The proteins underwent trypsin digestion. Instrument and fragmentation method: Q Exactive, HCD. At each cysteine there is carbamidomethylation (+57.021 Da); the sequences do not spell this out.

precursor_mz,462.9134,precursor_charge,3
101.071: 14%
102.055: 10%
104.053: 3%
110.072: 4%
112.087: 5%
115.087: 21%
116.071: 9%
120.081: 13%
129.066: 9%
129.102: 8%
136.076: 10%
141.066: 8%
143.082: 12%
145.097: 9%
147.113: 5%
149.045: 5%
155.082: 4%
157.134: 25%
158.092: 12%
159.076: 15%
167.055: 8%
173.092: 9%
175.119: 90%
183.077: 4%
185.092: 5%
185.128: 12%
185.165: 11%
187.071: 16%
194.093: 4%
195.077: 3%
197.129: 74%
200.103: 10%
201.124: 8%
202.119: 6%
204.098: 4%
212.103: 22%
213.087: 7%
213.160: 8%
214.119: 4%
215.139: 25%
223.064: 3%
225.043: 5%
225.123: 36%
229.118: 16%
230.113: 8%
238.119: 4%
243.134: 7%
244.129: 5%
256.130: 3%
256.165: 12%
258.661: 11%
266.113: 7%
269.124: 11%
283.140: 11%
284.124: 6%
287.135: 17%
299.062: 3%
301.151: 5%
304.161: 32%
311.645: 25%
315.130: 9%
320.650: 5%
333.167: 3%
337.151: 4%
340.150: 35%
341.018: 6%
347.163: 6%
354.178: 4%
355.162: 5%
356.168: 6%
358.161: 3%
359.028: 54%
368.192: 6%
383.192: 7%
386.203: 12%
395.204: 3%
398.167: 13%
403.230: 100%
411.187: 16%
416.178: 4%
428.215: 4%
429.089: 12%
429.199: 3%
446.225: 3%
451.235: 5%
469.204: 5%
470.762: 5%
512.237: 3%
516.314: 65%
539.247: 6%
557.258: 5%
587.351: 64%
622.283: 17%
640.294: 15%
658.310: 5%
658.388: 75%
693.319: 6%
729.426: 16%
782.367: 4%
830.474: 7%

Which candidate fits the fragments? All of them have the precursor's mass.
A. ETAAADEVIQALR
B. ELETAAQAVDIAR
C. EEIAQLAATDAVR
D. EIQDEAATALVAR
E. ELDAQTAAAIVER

E, peptide ELDAQTAAAIVER.

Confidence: very high
Fragment assignments: imm Q (101.071); a(1)+ (102.055); imm R-NH3 (112.087); int AA-CO (115.087); int AA (143.082); int TA-CO (145.097); int TA-H2O (155.082); int AI-CO (157.134); y(1)-NH3+ (158.092); int DA-CO (159.076); int TA (173.092); y(1)+ (175.119); int AI (185.128); int IV-CO (185.165); int DA (187.071); int AQ (200.103); int LD-CO (201.124); y(3)++ (202.119); int QT-H2O (212.103); int IV (213.160); int AAA (214.119); a(2)+ (215.139); b(2)-H2O+ (225.123); int LD (229.118); int QT (230.113); b(2)+ (243.134); int TAA (244.129); int AAI (256.165); y(4)++ (258.661); int AQT-H2O (283.140); y(2)-NH3+ (287.135); int AQT (301.151); y(2)+ (304.161); int DAQ (315.130); b(3)-H2O+ (340.150); b(3)+ (358.161); y(3)-NH3+ (386.203); y(3)+ (403.230); b(4)-H2O+ (411.187); int DAQT (416.178); int LDAQ (428.215); b(4)+ (429.199); y(9)-H2O++ (470.762); y(4)+ (516.314); b(5)-H2O+ (539.247); b(5)+ (557.258); y(5)+ (587.351); b(6)-H2O+ (640.294); b(6)+ (658.310); y(6)+ (658.388); y(7)+ (729.426); b(8)-H2O+ (782.367); y(8)+ (830.474)